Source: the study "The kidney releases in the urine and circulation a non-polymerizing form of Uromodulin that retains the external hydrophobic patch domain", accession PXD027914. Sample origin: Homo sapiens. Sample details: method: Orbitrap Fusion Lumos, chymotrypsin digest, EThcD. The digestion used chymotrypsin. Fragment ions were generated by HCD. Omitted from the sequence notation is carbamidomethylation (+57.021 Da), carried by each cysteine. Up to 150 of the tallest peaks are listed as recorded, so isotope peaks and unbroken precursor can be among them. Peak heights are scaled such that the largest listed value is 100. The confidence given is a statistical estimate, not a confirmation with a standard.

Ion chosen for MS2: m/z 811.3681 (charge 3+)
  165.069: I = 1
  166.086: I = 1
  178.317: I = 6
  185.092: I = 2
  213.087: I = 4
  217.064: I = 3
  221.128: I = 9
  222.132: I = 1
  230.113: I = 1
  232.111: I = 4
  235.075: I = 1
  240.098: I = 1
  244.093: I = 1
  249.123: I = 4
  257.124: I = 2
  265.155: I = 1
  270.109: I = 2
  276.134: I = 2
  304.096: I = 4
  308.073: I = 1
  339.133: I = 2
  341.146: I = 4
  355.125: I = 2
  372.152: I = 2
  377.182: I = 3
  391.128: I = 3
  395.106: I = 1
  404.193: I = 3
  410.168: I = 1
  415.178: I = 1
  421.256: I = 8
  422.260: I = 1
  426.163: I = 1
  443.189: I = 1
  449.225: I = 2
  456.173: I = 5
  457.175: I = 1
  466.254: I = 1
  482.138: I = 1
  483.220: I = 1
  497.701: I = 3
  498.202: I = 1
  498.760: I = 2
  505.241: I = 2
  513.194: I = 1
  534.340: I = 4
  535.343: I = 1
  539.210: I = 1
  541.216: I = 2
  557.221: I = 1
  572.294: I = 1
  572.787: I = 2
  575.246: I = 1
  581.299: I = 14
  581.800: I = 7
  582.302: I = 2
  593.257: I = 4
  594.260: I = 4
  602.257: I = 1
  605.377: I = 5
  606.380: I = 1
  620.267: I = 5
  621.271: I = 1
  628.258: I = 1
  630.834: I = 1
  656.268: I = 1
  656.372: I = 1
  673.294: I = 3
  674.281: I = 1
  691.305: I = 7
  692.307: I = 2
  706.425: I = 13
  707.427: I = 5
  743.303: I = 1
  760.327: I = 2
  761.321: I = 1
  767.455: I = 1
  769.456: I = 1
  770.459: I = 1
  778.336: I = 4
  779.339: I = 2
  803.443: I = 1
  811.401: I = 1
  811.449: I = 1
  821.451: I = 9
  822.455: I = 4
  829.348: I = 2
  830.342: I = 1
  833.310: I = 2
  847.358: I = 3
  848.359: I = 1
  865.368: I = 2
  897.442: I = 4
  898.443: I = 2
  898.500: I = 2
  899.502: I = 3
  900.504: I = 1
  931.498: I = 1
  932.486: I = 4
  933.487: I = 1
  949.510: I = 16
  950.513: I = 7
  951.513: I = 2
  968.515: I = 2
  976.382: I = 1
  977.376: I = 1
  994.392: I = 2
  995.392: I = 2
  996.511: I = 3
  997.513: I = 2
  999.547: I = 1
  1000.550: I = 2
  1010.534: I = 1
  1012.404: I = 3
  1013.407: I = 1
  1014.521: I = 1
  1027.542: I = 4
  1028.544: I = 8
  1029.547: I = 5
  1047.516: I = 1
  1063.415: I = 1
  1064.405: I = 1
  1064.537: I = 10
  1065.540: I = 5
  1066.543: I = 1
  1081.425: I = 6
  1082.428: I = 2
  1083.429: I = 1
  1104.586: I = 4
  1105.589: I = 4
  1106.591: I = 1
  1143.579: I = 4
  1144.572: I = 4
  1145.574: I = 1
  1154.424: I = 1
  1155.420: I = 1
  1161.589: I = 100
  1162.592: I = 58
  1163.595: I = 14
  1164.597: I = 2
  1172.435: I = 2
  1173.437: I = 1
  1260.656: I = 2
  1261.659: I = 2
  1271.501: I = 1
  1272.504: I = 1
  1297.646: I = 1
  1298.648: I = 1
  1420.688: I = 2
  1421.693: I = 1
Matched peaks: y10 = 1161.589, y10 M+1 = 1162.592, y8 = 949.510, y10 M+2 = 1163.595, y10++ = 581.299, y6 = 706.425, y9 = 1064.537, a2 = 221.128, y7 = 821.451, y3 = 421.256, y8 M+1 = 950.513, y10++ M+1 = 581.800, b6 = 691.305, y5 = 605.377, y6 M+1 = 707.427, PDQD internal = 456.173, y9 M+1 = 1065.540, b5 = 620.267, b2 = 249.123, b7 = 778.336, y7 M+1 = 822.455, PDQ internal = 341.146, y10-H2O = 1143.579, PD internal = 213.087, y8-NH3 = 932.486, y4 = 534.340, b8-H2O = 847.358, SM(ox)-H2O internal = 217.064, b9 = 1012.404, b3 = 377.182, b6-H2O = 673.294, FQQ internal = 404.193, b9-H2O = 994.392, b8 = 865.368, QQ internal = 257.124, y10++ M+2 = 582.302, b7-H2O = 760.327, y11 = 1260.656, FQ internal = 276.134, y10 M+3 = 1164.597, b10 = 1172.435, y8 M+2 = 951.513, y10-NH3++ = 572.787, b6 M+1 = 692.307, b4 = 505.241, y12 = 1420.688, PD-CO internal = 185.092, QQN(deam) internal = 372.152, y11 M+1 = 1261.659, b7 M+1 = 779.339, b9-H2O M+1 = 995.392, PDQDTA internal = 628.258, y12 M+1 = 1421.693, b10 M+1 = 1173.437, y3 M+1 = 422.260, y11++ = 630.834, y1 = 166.086, y10-H2O++ = 572.294, y8-NH3 M+1 = 933.487, SM(ox) internal = 235.075, b9 M+1 = 1013.407, b6-NH3 = 674.281, QQN(deam)A internal = 443.189, b5-H2O = 602.257, y4 M+1 = 535.343, a2 M+1 = 222.132, SM(ox)C internal = 395.106, y2 = 265.155, M(ox)C internal = 308.073, y8-H2O++ = 466.254, b11 = 1271.501, SSM(ox)C internal = 482.138, y8-H2O = 931.498, y9 M+2 = 1066.543, b8-H2O M+1 = 848.359, y9-NH3 = 1047.516, b5 M+1 = 621.271, PDQDT internal = 557.221, y5 M+1 = 606.380, b11 M+1 = 1272.504, PDQD internal M+1 = 457.175, b10-H2O M+1 = 1155.420, y7-H2O = 803.443, QN(deam) internal = 244.093, b10-H2O = 1154.424
Top candidate: TFQQN(deam)ASSM(ox)CVPDQDTAIRVF
Confidence: fairly high, 95%
Competing matches: TFQQ(deam)NASSM(ox)CVPDQDTAIRVF (very low, 5%)
Positional isomers that this scan does not fully resolve.
Molecular formula: C102H158N28O37S2
Theoretical neutral mass: 2431.0784 Da
Matched intensity: 76%
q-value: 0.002
Neutral mass: 2431.082 Da